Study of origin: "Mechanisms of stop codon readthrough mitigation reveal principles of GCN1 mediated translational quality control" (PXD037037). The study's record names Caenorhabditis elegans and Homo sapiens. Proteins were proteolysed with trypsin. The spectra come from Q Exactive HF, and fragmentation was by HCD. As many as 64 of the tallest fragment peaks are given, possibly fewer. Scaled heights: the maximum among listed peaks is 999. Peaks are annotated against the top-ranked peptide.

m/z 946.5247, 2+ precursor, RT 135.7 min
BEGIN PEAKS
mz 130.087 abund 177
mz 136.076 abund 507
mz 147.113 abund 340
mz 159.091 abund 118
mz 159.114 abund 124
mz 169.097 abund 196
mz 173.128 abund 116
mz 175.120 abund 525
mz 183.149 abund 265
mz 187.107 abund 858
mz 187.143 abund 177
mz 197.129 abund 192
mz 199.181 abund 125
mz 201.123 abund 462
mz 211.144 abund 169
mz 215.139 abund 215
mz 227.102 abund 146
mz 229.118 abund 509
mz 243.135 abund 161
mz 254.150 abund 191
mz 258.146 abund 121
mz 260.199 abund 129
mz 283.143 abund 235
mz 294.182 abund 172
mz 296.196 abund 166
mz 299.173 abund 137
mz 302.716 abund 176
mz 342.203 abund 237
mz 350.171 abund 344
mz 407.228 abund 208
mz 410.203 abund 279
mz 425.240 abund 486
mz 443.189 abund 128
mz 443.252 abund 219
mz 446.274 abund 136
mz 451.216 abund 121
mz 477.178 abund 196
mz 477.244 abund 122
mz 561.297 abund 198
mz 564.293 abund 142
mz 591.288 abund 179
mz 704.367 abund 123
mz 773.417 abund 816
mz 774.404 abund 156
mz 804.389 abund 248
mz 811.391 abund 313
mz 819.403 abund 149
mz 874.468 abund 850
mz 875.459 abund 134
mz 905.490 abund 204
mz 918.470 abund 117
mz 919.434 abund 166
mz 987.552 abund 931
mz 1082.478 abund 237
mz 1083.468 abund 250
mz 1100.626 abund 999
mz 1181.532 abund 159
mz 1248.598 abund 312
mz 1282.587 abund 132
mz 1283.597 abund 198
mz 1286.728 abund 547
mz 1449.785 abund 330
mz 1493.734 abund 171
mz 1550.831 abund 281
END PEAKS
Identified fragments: 136.076 immonium Y | 159.114 internal-SV-CO | 169.097 internal-SV-H2O | 175.120 y1 | 187.107 internal-SV | 187.143 internal-IT-CO | 197.129 internal-IT-H2O | 201.123 a2 | 215.139 internal-IT | 229.118 b2 | 342.203 b3 | 350.171 internal-YK(cm) | 425.240 b4-H2O | 443.252 b4 | 773.417 y7 | 774.404 b6-H2O | 874.468 y8 | 905.490 b7 | 987.552 y9 | 1100.626 y10 | 1286.728 y11 | 1449.785 y12 | 1550.831 y13
Proposed peptide: EVITYK(cm)LITPSVVSER
Estimated probability: 0.75
Precursor neutral mass: 1891.035 Da